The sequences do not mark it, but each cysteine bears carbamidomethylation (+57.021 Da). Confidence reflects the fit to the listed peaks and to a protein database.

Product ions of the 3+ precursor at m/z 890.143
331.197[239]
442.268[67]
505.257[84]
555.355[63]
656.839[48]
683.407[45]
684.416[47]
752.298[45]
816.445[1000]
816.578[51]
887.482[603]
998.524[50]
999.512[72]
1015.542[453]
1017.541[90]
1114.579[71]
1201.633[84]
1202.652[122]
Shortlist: {"LAKELQKQDPSGATSVQAPTISSPSK": 0.90}
PTMs: none
Elemental formula: C114H194N32O41
Intensity explained: 86%
Backbone bonds with an ion: 9 of 25
From protein: Copper-containing nitrite reductase (NVIE_019250, A0A060HHW1)
Residues the ladder does not order: L1-E4, K7-T14, S15-V16, P19-I21, P24-K26
Ion assignments: 331.197 (y3); 442.268 (b4); 505.257 (y5); 555.355 (b5); 683.407 (b6); 816.445 (y8); 887.482 (y9); 998.524 (y10-NH3); 1015.542 (y10); 1017.541 (b20-NH3++); 1201.633 (y12)

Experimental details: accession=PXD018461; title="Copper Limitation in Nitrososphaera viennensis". Taxon: Nitrososphaera viennensis EN76. Experimental condition: strain: EN76; material: cells; treatment: copper limitation (TETA chelator); time: 13 days; extract: TRIzol protein extract. Proteolysis: trypsin. Which instrument? Q Exactive Plus. Multiply charged fragments may be listed at their singly charged m/z, since the data were charge-deconvoluted.